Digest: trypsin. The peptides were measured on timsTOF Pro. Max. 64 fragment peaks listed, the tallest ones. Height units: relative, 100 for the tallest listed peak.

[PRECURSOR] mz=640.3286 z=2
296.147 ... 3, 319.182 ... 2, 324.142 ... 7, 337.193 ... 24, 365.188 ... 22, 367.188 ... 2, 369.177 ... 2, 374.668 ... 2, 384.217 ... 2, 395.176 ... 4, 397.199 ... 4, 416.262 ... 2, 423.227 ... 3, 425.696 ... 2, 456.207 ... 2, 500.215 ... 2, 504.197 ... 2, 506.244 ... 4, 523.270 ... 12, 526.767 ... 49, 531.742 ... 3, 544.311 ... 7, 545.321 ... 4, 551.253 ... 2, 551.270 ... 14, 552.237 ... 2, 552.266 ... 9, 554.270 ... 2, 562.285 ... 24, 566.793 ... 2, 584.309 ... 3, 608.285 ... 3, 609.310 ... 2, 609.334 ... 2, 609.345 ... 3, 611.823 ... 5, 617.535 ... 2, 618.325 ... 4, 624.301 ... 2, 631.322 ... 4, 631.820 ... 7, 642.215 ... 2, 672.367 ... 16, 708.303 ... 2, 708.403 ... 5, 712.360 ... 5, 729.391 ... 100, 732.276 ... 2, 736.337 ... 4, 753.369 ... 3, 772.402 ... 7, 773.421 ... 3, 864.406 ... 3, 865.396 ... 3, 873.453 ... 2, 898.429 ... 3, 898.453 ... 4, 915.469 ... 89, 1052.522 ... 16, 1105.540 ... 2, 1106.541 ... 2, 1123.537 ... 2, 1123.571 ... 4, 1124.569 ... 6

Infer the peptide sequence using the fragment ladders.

The neutral mass of the precursor (m/z 640.3286, 2+) is 1278.643 Da.

Here is the y series, read from the C-terminus and starting from water plus a proton (19.018):
y? 416.262: +397.244 = an unresolved gap
y? 544.311: +128.049 = Q
y? 672.367: +128.056 = Q
y? 729.391: +57.024 = G
y? 915.469: +186.078 = W
y? 1052.522: +137.053 = H
y? 1123.571: +71.049 = A
Difference between MH+ and the last y ion: 156.08 = perhaps G + V (order unknown)

In the b series, reading runs from the N-terminus and begins at a proton (1.007):
b? 365.188: +364.181 = an unresolved gap
b? 551.270: +186.082 = W
b? 608.285: +57.015 = G
b? 736.337: +128.052 = Q
b? 864.406: +128.069 = Q
b? 1105.540: +241.134 = perhaps L/I + Q (order unknown)
Beyond the last b ion, up to the whole peptide (MH+, less water): 156.10 = R

These singly charged ions give only part of the sequence: <gap 156.08>AHWGQQ<gap 241.134>R.

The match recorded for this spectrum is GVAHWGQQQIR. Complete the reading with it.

- GV: calculated 156.090, observed 156.08
- QI: calculated 241.143, observed 241.134
Calculated mass 1278.658 Da; observed 1278.643 Da.

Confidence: 99%
Marked peaks: 296.147 is int HW-CO, 324.142 is int HW, 337.193 is a4, 365.188 is b4, 395.176 is int AHW, 416.262 is y3, 523.270 is a5, 526.767 is y8 2+, 544.311 is y4, 551.270 is b5, 562.285 is y9 2+, 608.285 is b6, 611.823 is y10 2+, 631.322 is precursor-H2O 2+, 631.820 is precursor-NH3 2+, 672.367 is y5, 712.360 is y6-NH3, 729.391 is y6, 736.337 is b7, 864.406 is b8, 898.453 is y7-NH3, 915.469 is y7, 1052.522 is y8, 1105.540 is b10, 1106.541 is y9-NH3, 1123.571 is y9